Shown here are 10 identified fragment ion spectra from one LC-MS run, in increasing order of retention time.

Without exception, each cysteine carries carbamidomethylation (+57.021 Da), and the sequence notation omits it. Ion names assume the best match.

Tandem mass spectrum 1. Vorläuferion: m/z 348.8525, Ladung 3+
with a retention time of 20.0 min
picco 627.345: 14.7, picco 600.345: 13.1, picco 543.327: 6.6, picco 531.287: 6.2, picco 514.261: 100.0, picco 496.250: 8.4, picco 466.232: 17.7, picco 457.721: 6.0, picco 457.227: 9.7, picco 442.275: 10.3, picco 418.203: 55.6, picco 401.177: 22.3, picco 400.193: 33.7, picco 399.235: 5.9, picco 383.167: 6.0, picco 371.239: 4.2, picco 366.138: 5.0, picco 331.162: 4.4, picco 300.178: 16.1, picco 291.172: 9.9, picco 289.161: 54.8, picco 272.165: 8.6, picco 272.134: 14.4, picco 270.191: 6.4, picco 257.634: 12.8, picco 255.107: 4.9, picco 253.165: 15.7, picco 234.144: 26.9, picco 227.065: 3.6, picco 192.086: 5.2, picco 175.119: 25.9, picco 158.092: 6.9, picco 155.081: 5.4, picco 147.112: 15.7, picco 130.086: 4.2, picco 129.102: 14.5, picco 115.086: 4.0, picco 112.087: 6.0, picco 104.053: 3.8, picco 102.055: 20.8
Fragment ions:
175.12	y1+ +R
289.16	y2+ +N
418.20	y3+ +E
531.29	y4+ +L
466.23	y7++ +RED
270.19	b2+ +IR
399.24	b3+ +E
514.26	b4+ +D
257.63	b4++
627.35	b5+ +L
158.09	y1-NH3+
272.13	y2-NH3+
400.19	y3-H2O+
401.18	y3-NH3+
457.23	y7-H2O++
457.72	y7-NH3++
253.17	b2-NH3+
496.25	b4-H2O+
371.24	a3+
102.06	imm. E
112.09	imm. R-NH3
Call: IREDLENR
Confidence in the match: secure
Calculated monoisotopic mass: 1043.5360 Da; Error: -0.3 ppm; Bond coverage: 7 of 7

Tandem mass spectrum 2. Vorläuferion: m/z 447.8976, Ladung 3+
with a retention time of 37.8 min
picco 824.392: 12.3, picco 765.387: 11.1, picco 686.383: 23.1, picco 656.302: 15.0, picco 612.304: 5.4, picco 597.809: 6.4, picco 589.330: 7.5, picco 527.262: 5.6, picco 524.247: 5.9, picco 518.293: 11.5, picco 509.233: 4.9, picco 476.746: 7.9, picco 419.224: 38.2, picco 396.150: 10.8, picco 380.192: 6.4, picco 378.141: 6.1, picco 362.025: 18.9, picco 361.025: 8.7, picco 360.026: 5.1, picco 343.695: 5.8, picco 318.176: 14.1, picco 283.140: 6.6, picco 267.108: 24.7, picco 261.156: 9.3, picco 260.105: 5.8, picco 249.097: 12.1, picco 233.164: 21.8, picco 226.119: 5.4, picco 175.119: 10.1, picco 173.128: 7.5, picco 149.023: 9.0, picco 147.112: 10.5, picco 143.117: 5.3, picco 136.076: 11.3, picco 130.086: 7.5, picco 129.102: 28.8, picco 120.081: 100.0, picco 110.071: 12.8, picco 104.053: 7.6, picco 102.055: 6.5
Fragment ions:
147.11	y1+ +K
318.18	y3+ +GN
419.22	y4+ +T
518.29	y5+ +V
589.33	y6+ +A
686.38	y7+ +P
343.70	y7++
476.75	y9++ +HE
597.81	y11++ +LE
261.16	b2+ +FL
527.26	b4+ +EH
656.30	b5+ +E
824.39	b7+ +PA
129.10	y1-H2O+
130.09	y1-NH3+
233.16	a2+
249.10	int. EH-H2O
267.11	int. EH
378.14	int. EHE-H2O
380.19	int. LEH
396.15	int. EHE
509.23	int. LEHE
102.06	imm. E
110.07	imm. H
120.08	imm. F
Call: FLEHEPAVTGNK
Confidence in the match: secure
Calculated monoisotopic mass: 1340.6725 Da; Error: -1.1 ppm; Bond coverage: 10 of 11

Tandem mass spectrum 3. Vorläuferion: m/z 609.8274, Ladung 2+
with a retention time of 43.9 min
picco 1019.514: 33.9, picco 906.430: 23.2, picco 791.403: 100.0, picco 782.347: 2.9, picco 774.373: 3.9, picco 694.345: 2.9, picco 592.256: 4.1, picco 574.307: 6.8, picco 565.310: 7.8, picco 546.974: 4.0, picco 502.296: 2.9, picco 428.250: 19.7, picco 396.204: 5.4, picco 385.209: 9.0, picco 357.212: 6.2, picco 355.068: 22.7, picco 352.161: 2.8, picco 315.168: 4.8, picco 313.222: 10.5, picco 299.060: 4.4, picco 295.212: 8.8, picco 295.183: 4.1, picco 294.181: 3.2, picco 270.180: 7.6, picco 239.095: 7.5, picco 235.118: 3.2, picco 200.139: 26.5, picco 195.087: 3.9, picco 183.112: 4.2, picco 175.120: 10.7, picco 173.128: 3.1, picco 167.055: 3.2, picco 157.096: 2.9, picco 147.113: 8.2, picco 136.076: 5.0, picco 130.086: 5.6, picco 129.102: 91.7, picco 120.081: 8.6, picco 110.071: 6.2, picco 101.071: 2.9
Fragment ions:
175.12	y1+ +R
565.31	y4+ +YLN
694.35	y5+ +E
791.40	y6+ +P
396.20	y6++
906.43	y7+ +D
1019.51	y8+ +L
574.31	y9++ +K
200.14	b2+ +AK
313.22	b3+ +L
428.25	b4+ +D
774.37	y6-NH3+
183.11	b2-NH3+
295.21	b3-H2O+
357.21	int. KLD
136.08	imm. Y
Call: AKLDPEYLNR
Confidence in the match: secure
Calculated monoisotopic mass: 1217.6404 Da; Error: -0.2 ppm; Bond coverage: 7 of 9

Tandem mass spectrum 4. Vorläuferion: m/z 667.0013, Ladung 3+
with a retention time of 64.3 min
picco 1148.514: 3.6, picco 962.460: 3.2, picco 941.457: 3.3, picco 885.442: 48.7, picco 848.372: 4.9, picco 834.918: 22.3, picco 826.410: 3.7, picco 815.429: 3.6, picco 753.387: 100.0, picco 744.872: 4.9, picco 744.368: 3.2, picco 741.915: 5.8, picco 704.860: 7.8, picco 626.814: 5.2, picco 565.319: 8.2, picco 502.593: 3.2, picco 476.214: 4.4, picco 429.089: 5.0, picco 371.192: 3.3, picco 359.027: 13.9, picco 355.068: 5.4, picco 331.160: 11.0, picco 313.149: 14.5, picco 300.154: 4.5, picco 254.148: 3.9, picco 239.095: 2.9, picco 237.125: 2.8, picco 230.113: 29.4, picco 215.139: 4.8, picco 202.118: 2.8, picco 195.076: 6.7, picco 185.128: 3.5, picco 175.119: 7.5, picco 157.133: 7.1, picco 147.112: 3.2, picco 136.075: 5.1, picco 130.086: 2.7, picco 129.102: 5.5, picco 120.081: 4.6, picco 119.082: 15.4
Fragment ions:
175.12	y1+ +R
565.32	y4+ +AYR
626.81	y11++
704.86	y13++ +GV
753.39	y14++ +P
834.92	y15++ +Y
885.44	y16++ +T
230.11	b2+ +TQ
331.16	b3+ +T
962.46	y8-NH3+
744.87	y14-NH3++
826.41	y15-NH3++
313.15	b3-H2O+
476.21	b4-H2O+
202.12	a2+
254.15	int. PGV
300.15	int. AEV
136.08	imm. Y
Call: TQTYPGVVSSAEVDAYRR
Confidence in the match: probable
Calculated monoisotopic mass: 1997.9807 Da; Error: +0.7 ppm; Bond coverage: 7 of 17

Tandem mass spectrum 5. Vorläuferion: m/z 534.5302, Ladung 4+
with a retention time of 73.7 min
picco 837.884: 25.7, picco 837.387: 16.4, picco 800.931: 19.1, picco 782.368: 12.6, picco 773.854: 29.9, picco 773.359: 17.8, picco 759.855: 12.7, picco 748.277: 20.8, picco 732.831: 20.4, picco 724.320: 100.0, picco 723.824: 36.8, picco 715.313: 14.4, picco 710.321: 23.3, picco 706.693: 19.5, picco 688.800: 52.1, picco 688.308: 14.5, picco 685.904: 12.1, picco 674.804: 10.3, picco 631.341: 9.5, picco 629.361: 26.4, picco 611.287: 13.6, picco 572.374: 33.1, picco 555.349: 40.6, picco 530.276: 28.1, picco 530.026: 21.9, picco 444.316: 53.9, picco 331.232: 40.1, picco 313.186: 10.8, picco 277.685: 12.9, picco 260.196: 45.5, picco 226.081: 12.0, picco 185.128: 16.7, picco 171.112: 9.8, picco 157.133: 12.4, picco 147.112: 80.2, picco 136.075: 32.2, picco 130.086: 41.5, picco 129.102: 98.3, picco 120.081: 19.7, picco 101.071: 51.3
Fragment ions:
147.11	y1+ +K
260.20	y2+ +L
331.23	y3+ +A
444.32	y4+ +L
572.37	y5+ +Q
629.36	y11++
685.90	y12++ +I
800.93	y14++ +DD
631.34	y16+++ +YK
732.83	b12++
782.37	b13++ +V
129.10	y1-H2O+
130.09	y1-NH3+
555.35	y5-NH3+
226.08	b2-H2O+
748.28	b6-NH3+
688.31	b11-H2O++
688.80	b11-NH3++
723.82	b12-H2O++
724.32	b12-NH3++
773.36	b13-H2O++
773.85	b13-NH3++
837.39	b14-H2O++
837.88	b14-NH3++
101.07	a1+
530.03	precursor-H2O++++
530.28	precursor-NH3++++
157.13	int. LA-CO
171.11	int. AV
185.13	int. LA
313.19	int. QLA
136.08	imm. Y
Call: QDYKDDITREEAVQLALK
Confidence in the match: secure
Calculated monoisotopic mass: 2134.0906 Da; Error: +0.5 ppm; Bond coverage: 10 of 17

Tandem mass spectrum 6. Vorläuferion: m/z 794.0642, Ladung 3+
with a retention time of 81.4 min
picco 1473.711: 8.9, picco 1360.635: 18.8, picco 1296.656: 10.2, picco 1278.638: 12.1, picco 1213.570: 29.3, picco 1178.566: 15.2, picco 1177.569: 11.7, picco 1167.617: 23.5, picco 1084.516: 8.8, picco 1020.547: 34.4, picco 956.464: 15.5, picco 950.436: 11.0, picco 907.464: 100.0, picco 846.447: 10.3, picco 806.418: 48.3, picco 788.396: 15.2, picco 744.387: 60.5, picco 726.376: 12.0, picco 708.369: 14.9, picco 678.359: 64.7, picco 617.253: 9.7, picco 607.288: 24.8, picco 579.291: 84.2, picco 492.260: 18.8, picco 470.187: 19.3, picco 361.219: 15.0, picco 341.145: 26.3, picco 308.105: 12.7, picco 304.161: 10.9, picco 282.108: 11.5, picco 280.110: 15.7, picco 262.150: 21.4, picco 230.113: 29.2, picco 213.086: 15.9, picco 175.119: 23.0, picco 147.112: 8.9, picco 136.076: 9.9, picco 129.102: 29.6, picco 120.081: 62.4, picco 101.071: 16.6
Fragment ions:
175.12	y1+ +R
262.15	y2+ +S
361.22	y3+ +V
492.26	y4+ +M
579.29	y5+ +S
678.36	y6+ +V
806.42	y7+ +Q
907.46	y8+ +T
1020.55	y9+ +L
1167.62	y10+ +F
1296.66	y11+ +E
744.39	b7+
956.46	b9+ +PD
1084.52	b10+ +Q
1213.57	b11+ +E
607.29	b11++
1360.64	b12+ +F
1473.71	b13+ +L
1278.64	y11-H2O+
726.38	b7-H2O+
213.09	int. PD
230.11	int. TQ
341.15	int. QPD
470.19	int. PDQE
617.25	int. PDQEF
101.07	imm. Q
120.08	imm. F
Call: KLDASTQPDQEFLTQVSMVSR
Confidence in the match: secure
Calculated monoisotopic mass: 2379.1740 Da; Error: -1.4 ppm; Bond coverage: 13 of 20

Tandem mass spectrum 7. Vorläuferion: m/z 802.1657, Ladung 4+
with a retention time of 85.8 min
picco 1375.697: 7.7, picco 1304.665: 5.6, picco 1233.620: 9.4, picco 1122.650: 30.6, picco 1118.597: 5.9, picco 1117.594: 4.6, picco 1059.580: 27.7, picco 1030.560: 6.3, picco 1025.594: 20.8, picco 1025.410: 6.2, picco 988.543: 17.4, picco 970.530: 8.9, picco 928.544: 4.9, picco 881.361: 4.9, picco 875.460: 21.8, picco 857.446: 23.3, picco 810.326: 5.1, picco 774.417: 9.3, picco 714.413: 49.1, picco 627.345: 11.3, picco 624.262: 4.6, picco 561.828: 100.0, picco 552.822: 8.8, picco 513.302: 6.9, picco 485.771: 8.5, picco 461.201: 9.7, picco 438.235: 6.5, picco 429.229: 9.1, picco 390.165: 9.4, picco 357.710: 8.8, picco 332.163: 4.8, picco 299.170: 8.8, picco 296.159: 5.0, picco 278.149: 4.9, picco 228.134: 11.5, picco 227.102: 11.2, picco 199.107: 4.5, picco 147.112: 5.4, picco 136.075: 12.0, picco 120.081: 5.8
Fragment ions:
147.11	y1+ +K
714.41	y7+
357.71	y7++
928.54	y9+ +TI
1025.59	y10+ +P
513.30	y10++
1122.65	y11+ +P
561.83	y11++
627.35	b6+
774.42	b7+ +F
875.46	b8+ +T
438.24	b8++
988.54	b9+ +I
1059.58	b10+ +A
552.82	y11-H2O++
857.45	b8-H2O+
429.23	b8-H2O++
970.53	b9-H2O+
485.77	b9-H2O++
199.11	int. PT
227.10	int. PE
278.15	int. PPT-H2O
296.16	int. PPT
390.17	int. PEY
461.20	int. APEY
624.26	int. PEYAY
120.08	imm. F
136.08	imm. Y
Call: KGEQAIFTIAPEYAYGEAGSPPTIPANATLK
Confidence in the match: probable
Calculated monoisotopic mass: 3204.6343 Da; Error: -0.2 ppm; Bond coverage: 10 of 30

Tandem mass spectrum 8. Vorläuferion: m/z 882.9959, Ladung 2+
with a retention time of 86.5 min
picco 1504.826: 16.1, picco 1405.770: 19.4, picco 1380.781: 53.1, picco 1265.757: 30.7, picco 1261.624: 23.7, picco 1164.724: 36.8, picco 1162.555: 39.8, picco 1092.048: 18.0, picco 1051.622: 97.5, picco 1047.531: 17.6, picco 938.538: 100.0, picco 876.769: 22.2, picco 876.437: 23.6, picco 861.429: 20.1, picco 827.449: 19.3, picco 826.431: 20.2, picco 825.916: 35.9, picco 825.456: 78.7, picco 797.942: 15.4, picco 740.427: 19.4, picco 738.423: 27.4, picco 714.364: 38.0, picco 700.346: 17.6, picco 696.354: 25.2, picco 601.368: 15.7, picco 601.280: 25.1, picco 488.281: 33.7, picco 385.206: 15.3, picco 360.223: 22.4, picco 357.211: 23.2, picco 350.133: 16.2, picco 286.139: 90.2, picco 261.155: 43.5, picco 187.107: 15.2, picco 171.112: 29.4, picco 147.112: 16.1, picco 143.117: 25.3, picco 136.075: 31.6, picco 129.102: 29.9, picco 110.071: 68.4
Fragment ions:
147.11	y1+ +K
261.16	y2+ +N
360.22	y3+ +V
488.28	y4+ +Q
601.37	y5+ +I
738.42	y6+ +H
825.46	y7+ +S
938.54	y8+ +I
1051.62	y9+ +I
1265.76	y11+ +TL
1380.78	y12+ +D
740.43	y13++ +V
797.94	y14++ +D
171.11	b2+ +GL
286.14	b3+ +D
385.21	b4+ +V
601.28	b6+ +DT
714.36	b7+ +L
827.45	b8+ +I
1405.77	b13+
1504.83	b14+ +V
129.10	y1-H2O+
696.35	b7-H2O+
143.12	a2+
357.21	a4+
110.07	imm. H
Call: GLDVDTLIISHIQVNK
Confidence in the match: secure
Calculated monoisotopic mass: 1763.9781 Da; Error: -0.5 ppm; Bond coverage: 14 of 15

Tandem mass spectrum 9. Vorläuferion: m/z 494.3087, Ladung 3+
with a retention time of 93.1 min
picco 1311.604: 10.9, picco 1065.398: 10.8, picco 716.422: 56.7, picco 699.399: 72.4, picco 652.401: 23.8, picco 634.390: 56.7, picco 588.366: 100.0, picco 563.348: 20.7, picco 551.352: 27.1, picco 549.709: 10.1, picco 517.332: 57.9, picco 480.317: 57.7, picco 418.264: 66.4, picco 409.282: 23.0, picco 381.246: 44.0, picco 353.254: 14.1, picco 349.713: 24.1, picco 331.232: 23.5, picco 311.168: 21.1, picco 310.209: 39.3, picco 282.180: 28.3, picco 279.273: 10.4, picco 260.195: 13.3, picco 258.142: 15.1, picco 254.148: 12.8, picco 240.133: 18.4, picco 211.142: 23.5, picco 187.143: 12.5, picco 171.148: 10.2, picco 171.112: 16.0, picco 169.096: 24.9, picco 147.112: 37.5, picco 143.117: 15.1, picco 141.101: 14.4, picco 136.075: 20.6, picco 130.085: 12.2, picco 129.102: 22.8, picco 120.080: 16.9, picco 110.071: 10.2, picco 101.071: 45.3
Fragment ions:
147.11	y1+ +K
260.20	y2+ +L
331.23	y3+ +A
418.26	y4+ +S
517.33	y5+ +V
588.37	y6+ +A
716.42	y7+ +Q
169.10	b2+ +AP
282.18	b3+ +L
381.25	b4+ +V
480.32	b5+ +V
551.35	b6+ +A
652.40	b7+ +T
129.10	y1-H2O+
130.09	y1-NH3+
699.40	y7-NH3+
349.71	y7-H2O++
634.39	b7-H2O+
141.10	a2+
353.25	a4+
143.12	int. VA-CO
171.11	int. VA
211.14	int. PL
240.13	int. AVS-H2O
258.14	int. AVS
310.21	int. PLV
409.28	int. PLVV
101.07	imm. Q
Call: APLVVATLQAVSALK
Confidence in the match: secure
Calculated monoisotopic mass: 1479.9025 Da; Error: +1.2 ppm; Bond coverage: 13 of 14

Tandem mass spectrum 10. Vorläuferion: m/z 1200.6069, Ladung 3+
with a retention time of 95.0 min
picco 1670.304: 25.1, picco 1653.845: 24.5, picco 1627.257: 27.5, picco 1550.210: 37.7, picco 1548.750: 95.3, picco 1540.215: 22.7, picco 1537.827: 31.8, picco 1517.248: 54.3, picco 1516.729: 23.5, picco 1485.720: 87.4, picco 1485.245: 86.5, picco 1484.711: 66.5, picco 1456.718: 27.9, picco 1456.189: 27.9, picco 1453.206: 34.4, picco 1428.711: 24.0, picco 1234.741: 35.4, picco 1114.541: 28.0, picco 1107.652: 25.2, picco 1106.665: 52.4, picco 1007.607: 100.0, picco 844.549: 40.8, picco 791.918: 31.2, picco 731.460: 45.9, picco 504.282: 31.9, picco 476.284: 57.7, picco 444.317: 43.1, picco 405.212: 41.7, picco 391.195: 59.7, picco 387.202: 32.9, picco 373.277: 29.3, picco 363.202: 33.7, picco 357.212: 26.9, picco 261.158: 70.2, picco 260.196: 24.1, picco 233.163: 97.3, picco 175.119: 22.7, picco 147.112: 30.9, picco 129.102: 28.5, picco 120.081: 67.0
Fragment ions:
147.11	y1+ +K
260.20	y2+ +L
373.28	y3+ +L
444.32	y4+ +A
731.46	y7+ +SSL
844.55	y8+ +I
1007.61	y9+ +Y
1106.67	y10+ +V
1234.74	y11+ +Q
1537.83	y14+ +SSE
1484.71	y30++
1548.75	y32++ +GA
1670.30	y35++ +SGV
261.16	b2+ +IF
405.21	b4+ +SG
504.28	b5+ +V
129.10	y1-H2O+
387.20	b4-H2O+
233.16	a2+
476.28	a5+
391.20	int. QVY
120.08	imm. F
Call: IFSGVGAGGGGM(ox)GGPHPDAPLVDSSEQVYISSLALLK
Confidence in the match: probable
Calculated monoisotopic mass: 3598.7977 Da; Error: +0.3 ppm; Bond coverage: 14 of 36

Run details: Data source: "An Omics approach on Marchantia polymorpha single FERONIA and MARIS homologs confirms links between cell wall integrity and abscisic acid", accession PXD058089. The sample analysed here came from Marchantia polymorpha. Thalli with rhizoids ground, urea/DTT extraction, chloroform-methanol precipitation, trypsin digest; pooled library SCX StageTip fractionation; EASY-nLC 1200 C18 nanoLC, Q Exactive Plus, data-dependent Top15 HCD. Conditions of this sample: run type: fraction series; material: thallus with rhizoids; pooled conditions: Tak-1, Tak-2, Mpfer-1, Mpmri-1; extract: strong cation exchange fractionation; fraction: SCX fraction 8. Digestion enzyme: trypsin. Tandem mass spectra were obtained on Q Exactive Plus by means of HCD fragmentation.